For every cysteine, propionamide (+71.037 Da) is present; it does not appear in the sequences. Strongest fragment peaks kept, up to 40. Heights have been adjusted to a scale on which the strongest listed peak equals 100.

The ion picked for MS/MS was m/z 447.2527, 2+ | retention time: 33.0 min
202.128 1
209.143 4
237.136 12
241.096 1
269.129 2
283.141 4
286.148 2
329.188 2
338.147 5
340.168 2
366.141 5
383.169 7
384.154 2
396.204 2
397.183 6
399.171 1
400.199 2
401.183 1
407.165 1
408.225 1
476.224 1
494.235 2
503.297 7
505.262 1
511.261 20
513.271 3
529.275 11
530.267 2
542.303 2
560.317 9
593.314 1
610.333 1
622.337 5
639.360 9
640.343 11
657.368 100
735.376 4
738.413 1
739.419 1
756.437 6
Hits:
- HVPGGGNKK | 99%
PTMs: none; Precursor mass error: +3.3 ppm; Share of listed intensity explained: 69%; Taxon: Homo sapiens; Termini: one end was not made by the enzyme; Stretches of unproven order: G5-K9
Peak identities:
a2	209.143
b2	237.136
y7^2+	329.188
PGGGN internal	383.169
y5	503.297
PGGGNK internal	511.261
y6	560.317
y7-NH3	640.343
y7	657.368
y8-NH3	739.419
y8	756.437

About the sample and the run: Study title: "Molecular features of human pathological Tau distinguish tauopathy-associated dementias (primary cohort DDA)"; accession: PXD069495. Organism: Homo sapiens. Sample conditions: material: cerebral cortex; clinical group: Alzheimer disease; extract: sarkosyl-insoluble fraction. Protease for the digest: trypsin. The measurements were made on timsTOF Pro.